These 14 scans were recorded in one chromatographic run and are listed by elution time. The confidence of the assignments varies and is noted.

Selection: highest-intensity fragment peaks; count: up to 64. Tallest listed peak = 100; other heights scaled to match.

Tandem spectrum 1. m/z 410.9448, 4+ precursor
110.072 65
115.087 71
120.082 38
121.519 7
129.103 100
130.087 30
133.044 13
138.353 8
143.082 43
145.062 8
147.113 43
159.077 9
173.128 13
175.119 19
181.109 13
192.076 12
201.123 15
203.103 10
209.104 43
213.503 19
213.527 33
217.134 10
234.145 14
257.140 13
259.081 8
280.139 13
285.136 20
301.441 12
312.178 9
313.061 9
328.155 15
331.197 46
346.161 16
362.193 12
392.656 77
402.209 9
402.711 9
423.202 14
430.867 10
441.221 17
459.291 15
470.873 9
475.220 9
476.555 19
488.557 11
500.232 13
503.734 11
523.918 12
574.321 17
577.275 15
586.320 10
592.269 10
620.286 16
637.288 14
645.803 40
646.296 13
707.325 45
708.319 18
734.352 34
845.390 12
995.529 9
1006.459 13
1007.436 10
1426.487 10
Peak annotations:
- imm. H, 110.072
- a2, 115.087
- imm. F, 120.082
- y1-18, 129.103
- y1-17, 130.087
- imm. C(cam), 133.044
- b2, 143.082
- int(GS), 145.062
- y1, 147.113
- int(AH-28), 181.109
- int(AH), 209.104
- y2, 234.145
- int(HF-28), 257.140
- int(AAH), 280.139
- int(HF), 285.136
- y3, 331.197
- int(AHH), 346.161
- y7-17^2+, 423.202
- y11^3+, 430.867
- y4, 459.291
- y8^2+, 475.220
- y12^3+, 476.555
- y13^3+, 500.232
- y9^2+, 503.734
- y14^3+, 523.918
- y5, 574.321
- y10^2+, 577.275
- y11-17^2+, 637.288
- y11^2+, 645.803
- y6, 734.352
- y7-17, 845.390
- y9, 1006.459
First choice: AAAHHFGSQC[+57.0215]DKPSK (99%)
PTMs: carbamidomethylation on C10 | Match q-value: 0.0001

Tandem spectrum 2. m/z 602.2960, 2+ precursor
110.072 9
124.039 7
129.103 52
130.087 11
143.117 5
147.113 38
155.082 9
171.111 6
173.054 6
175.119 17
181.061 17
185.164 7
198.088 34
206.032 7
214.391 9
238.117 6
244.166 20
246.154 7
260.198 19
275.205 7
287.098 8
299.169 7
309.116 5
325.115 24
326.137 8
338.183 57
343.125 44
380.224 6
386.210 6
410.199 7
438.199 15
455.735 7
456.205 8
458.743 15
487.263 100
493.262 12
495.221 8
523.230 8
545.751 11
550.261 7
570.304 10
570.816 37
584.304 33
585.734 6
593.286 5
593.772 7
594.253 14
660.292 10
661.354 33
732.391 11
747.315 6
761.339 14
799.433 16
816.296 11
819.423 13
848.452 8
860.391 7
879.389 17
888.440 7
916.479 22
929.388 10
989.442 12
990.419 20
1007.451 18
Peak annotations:
- imm. H, 110.072
- y1-18, 129.103
- y1-17, 130.087
- y1, 147.113
- b2-64, 155.082
- y2, 275.205
- y8^2+, 493.262
- prec-18^2+, 593.286
- prec-17^2+, 593.772
- b7, 816.296
- y7, 848.452
- b8, 929.388
First choice: M[+15.9949]AHAMEEIKK (90%)
PTMs: oxidation on M1 | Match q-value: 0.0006

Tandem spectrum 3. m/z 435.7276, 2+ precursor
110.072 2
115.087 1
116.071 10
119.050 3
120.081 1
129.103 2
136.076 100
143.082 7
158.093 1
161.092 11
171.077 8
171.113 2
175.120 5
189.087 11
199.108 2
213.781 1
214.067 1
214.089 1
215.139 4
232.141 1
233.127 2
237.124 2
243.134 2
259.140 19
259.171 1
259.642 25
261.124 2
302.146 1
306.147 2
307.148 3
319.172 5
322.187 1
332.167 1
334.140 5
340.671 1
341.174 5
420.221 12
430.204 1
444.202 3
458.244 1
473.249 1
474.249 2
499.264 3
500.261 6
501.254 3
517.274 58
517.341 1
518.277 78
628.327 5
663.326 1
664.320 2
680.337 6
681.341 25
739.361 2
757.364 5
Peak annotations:
- imm. H, 110.072
- y1-18, 129.103
- a2, 215.139
- b2, 243.134
- y5-17^2+, 306.147
- y2, 307.148
- y3, 444.202
- y5, 628.327
- y6-18, 739.361
- y6, 757.364
First choice: IEALHC[+57.0215]K (90%)
PTMs: carbamidomethylation on C6 | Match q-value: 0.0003

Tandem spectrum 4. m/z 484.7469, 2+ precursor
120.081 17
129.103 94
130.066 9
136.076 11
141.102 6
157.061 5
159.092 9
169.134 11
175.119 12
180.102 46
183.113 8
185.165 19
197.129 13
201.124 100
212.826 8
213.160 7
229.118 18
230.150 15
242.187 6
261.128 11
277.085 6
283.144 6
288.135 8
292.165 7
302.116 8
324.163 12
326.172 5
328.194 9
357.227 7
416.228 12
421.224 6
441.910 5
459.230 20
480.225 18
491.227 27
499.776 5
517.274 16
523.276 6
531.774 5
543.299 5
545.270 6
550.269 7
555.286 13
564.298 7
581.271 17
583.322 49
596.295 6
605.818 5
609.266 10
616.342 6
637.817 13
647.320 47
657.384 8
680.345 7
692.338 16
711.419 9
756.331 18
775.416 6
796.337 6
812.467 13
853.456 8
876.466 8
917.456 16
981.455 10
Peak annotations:
- imm. F, 120.081
- y1, 175.119
- a2, 185.165
- b2, 213.160
- y5-64, 545.270
- y5, 609.266
- y6-64, 692.338
- y6, 756.331
First choice: VLFGEM[+15.9949]TR (90%)
PTMs: oxidation on M6 | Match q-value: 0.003
Likely co-fragmented peptide: LM[+15.9949]EWTKPEVM[+15.9949]R (3+, m/z 484.57): b2 261.128, y3 421.224, y4 550.269, y5 647.320, y6 775.416, y7 876.466

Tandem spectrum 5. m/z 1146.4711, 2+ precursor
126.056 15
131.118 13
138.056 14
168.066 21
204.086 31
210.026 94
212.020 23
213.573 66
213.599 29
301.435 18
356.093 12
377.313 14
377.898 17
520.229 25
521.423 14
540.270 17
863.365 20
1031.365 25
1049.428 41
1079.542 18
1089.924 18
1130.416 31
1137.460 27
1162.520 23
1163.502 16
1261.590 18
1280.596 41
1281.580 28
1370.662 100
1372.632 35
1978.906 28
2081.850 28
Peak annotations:
- y4, 520.229
- y7, 863.365
- b8, 1031.365
- y9, 1049.428
- y18^2+, 1089.924
- b9, 1130.416
- prec-18^2+, 1137.460
- y10, 1162.520
- y11, 1261.590
- y12-18, 1372.632
First choice: LC[+57.0215]EC[+57.0215]SHDEVLADDLDANC[+57.0215]R (90%)
PTMs: carbamidomethylation on C2, carbamidomethylation on C4 and carbamidomethylation on C18 | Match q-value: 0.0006

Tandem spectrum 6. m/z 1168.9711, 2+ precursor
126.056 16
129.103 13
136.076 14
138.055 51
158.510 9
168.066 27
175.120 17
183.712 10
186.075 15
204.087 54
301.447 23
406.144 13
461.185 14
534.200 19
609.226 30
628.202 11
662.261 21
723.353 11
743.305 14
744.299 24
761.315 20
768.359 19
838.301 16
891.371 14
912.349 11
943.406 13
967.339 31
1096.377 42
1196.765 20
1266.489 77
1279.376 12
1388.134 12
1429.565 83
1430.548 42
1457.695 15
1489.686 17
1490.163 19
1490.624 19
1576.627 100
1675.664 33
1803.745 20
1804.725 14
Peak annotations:
- imm. Y, 136.076
- y1, 175.120
- b4, 406.144
- int(M[+15.9949]GQQ), 461.185
- b5, 534.200
- y4, 609.226
- b6, 662.261
- b7-18, 743.305
- b7-17, 744.299
- b7, 761.315
- y6, 838.301
- b8-17, 891.371
- y7, 967.339
- y8, 1096.377
- y10, 1266.489
- y11, 1429.565
- y12, 1576.627
- y13, 1675.664
- y14, 1803.745
First choice: NSM[+15.9949]GQQVFYVAEENDC[+57.0215]C[+57.0215]NR (99%)
PTMs: oxidation on M3, carbamidomethylation on C16 and carbamidomethylation on C17 | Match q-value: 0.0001

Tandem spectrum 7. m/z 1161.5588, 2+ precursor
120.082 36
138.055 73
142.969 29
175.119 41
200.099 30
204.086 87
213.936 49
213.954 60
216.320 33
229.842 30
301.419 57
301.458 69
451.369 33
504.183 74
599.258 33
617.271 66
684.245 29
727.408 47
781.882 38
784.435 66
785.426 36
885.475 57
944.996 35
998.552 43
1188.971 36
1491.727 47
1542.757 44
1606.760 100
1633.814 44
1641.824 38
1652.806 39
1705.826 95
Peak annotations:
- y1, 175.119
- b5, 504.183
- b6-18, 599.258
- b6, 617.271
- y6, 727.408
- y7, 784.435
- y8, 885.475
- y9, 998.552
- y14, 1491.727
- y15-64, 1542.757
- y15, 1606.760
- y16-64, 1641.824
- y16, 1705.826
First choice: SGC[+57.0215]QAIVDTGTSM[+15.9949]ITGPVQEVR (90%)
PTMs: carbamidomethylation on C3 and oxidation on M13 | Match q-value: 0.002

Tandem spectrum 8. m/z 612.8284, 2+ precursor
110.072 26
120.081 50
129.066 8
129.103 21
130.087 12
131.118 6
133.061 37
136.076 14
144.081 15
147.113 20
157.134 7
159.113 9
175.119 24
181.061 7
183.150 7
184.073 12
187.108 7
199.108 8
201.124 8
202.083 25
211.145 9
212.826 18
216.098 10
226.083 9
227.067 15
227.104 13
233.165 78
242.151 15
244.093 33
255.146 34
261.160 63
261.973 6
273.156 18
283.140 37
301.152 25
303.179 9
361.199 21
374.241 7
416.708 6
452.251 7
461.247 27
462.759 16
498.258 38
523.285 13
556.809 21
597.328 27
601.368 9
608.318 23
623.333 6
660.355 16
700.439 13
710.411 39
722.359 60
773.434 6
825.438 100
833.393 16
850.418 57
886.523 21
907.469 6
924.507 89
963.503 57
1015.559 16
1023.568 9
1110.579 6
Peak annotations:
- imm. H, 110.072
- y1, 175.119
- b3-18, 184.073
- b3, 202.083
- a4, 273.156
- b4-18, 283.140
- b4, 301.152
- y2, 361.199
- y7^2+, 462.759
- y3, 498.258
- y4, 597.328
- y5, 710.411
- y6, 825.438
- y7, 924.507
- y8, 1023.568
First choice: GGSVVDLVHWR (99%)
PTMs: none | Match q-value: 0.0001
Likely co-fragmented peptide: LPEWVVQVQK (2+, m/z 613.35): y1 147.113, b2 211.145, y3 374.241, y5 601.368, y6 700.439, y8 1015.559

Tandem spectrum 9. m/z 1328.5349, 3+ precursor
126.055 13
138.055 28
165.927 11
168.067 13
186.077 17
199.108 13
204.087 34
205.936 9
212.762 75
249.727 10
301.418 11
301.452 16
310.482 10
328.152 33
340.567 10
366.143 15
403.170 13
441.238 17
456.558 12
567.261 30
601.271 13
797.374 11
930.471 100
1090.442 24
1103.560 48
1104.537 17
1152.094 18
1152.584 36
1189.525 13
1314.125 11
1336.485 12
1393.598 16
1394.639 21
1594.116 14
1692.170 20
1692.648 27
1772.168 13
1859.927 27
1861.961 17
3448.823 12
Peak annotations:
- b2, 199.108
- b3, 328.152
- b4, 441.238
- y4, 567.261
- b5, 601.271
- y17^2+, 1090.442
- y24^2+, 1594.116
- y26^2+, 1692.170
- y27^2+, 1772.168
First choice: TPEIC[+57.0215]PVYC[+57.0215]DYYNEPGEC[+57.0215]TWHYSPC[+57.0215]HTPC[+57.0215]YK (60%)

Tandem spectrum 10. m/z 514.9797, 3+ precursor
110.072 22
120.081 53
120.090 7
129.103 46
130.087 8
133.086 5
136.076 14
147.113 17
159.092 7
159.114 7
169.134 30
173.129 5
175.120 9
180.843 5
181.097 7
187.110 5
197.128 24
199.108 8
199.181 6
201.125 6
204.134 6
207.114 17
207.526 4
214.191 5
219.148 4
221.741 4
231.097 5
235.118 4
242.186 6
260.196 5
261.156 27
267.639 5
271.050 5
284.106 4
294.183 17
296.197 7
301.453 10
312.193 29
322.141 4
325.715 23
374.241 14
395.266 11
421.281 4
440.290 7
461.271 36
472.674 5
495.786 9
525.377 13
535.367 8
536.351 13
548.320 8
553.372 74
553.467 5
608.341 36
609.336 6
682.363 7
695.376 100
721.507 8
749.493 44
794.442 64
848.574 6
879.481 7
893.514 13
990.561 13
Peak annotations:
- imm. F, 120.081
- y1-18, 129.103
- y1-17, 130.087
- y1, 147.113
- int(PV-28), 169.134
- int(SL-28), 173.129
- int(PT-18), 181.097
- y2-17, 187.110
- int(PV), 197.128
- int(PT), 199.108
- int(SL), 201.125
- y2, 204.134
- a2, 214.191
- b2, 242.186
- y3, 261.156
- int(IPT-18), 294.183
- int(PVV), 296.197
- int(IPT), 312.193
- int(SFS), 322.141
- b6^2+, 325.715
- y4, 374.241
- b4, 440.290
- y5, 461.271
- y10^2+, 495.786
- a5, 525.377
- b5-18, 535.367
- b5-17, 536.351
- b5, 553.372
- y6, 608.341
- y7, 695.376
- b7, 749.493
- y8, 794.442
- b8, 848.574
- y9, 893.514
- y10, 990.561
First choice: KIPTLPVVSFSLGGK (99%)
PTMs: none | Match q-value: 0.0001

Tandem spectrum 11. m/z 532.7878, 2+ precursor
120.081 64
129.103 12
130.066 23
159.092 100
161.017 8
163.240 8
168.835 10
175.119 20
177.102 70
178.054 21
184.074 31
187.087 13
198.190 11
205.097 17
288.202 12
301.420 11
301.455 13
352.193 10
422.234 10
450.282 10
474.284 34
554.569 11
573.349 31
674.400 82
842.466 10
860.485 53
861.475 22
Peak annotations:
- imm. F, 120.081
- imm. W, 159.092
- y1, 175.119
- a2, 177.102
- b2-18, 187.087
- b2, 205.097
- y2, 288.202
- y6-17^2+, 422.234
- y3, 474.284
- y4, 573.349
- y5, 674.400
- y6-18, 842.466
- y6, 860.485
First choice: GFWTVWLR (99%)
PTMs: none | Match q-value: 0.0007

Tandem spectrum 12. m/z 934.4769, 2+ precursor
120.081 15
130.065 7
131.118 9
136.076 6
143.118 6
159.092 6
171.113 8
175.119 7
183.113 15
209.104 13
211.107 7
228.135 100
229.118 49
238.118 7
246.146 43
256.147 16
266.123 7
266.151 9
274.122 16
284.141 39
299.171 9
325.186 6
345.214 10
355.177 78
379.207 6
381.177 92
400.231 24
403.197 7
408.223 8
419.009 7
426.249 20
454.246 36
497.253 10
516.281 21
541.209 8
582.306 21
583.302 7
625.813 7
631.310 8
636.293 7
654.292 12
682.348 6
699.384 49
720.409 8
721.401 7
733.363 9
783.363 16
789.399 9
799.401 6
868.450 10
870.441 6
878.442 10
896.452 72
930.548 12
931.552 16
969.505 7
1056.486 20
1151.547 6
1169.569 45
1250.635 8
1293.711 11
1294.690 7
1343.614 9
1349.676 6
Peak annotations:
- imm. F, 120.081
- imm. W, 159.092
- y2-18, 228.135
- y2-17, 229.118
- y2, 246.146
- int(PPA), 266.151
- b2, 274.122
- int(AVQ), 299.171
- y3, 345.214
- int(PWA), 355.177
- int(PPAD), 381.177
- int(PGTF), 403.197
- int(PWAV), 454.246
- int(PGTFI), 516.281
- int(PWAVQ), 582.306
- b6, 654.292
- y6, 699.384
- b10, 1056.486
- b11, 1169.569
First choice: LC[+57.0215]PPADPGTFIPWAVQV (90%)
PTMs: carbamidomethylation on C2 | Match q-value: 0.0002

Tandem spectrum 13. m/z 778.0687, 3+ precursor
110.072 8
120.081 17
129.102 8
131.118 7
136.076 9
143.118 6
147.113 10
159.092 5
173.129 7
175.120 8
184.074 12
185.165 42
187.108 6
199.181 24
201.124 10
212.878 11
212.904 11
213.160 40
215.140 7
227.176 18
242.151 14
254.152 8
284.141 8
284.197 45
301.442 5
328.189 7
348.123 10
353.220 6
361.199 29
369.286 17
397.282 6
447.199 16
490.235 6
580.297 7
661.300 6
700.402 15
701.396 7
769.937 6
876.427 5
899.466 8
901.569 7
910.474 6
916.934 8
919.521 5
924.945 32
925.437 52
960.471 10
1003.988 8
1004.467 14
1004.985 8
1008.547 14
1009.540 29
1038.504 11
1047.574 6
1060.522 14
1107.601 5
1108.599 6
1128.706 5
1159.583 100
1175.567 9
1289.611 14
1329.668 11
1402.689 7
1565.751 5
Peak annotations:
- imm. H, 110.072
- imm. Y, 136.076
- imm. W, 159.092
- y1, 175.120
- a2, 185.165
- b2, 213.160
- y2, 361.199
- y5, 661.300
- y13^2+, 876.427
- y14^2+, 924.945
- y15^2+, 960.471
- y16^2+, 1003.988
- y8, 1038.504
- y17^2+, 1060.522
- y9, 1175.567
- y10, 1289.611
- y11, 1402.689
- y12, 1565.751
First choice: VLLSAPWYINHITYGQDWR (99%)
PTMs: none | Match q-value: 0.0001
Likely co-fragmented peptide: LIGIPYSFTFELR (2+, m/z 778.43): b2 227.176, b3 284.197, b4 397.282, y7 899.466, y9 1159.583

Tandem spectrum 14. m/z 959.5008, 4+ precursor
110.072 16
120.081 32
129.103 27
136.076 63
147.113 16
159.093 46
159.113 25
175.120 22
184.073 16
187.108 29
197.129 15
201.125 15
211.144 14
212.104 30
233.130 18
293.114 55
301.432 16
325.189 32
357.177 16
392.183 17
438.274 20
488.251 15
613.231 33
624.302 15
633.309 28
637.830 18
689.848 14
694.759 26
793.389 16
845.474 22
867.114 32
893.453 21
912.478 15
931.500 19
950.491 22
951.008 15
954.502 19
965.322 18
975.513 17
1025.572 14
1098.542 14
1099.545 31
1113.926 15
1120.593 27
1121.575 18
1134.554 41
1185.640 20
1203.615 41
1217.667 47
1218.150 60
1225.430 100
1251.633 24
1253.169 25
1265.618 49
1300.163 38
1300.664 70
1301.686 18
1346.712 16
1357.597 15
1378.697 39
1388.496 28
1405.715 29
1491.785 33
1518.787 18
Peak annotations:
- imm. F, 120.081
- imm. Y, 136.076
- imm. W, 159.093
- y1, 175.120
- b2, 293.114
- int(PLN), 325.189
- int(EIN), 357.177
- b3, 392.183
- int(PLNL), 438.274
- y22^3+, 867.114
- b8, 912.478
- b9, 1025.572
- y10, 1203.615
- y21^2+, 1251.633
- y22^2+, 1300.163
- y22^2+ M+1, 1300.664
- y24^2+, 1405.715
First choice: YEVPVPLNLPNPPPLWGEQTYKVEINEEPFGIR (90%)
PTMs: none | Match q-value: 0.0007

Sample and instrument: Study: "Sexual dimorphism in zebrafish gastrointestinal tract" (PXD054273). The material is from Danio rerio. Label-free proteomics of the zebrafish gastrointestinal tract to identify proteins underlying sexual dimorphism in digestion, absorption and drug metabolism. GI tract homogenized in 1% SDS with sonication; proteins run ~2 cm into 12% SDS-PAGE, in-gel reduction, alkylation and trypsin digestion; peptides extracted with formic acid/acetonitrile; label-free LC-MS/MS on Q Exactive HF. Recorded for this sample: material: gastrointestinal tract. Protease: trypsin. The measurements used Q Exactive HF as the mass spectrometer and HCD for fragmentation.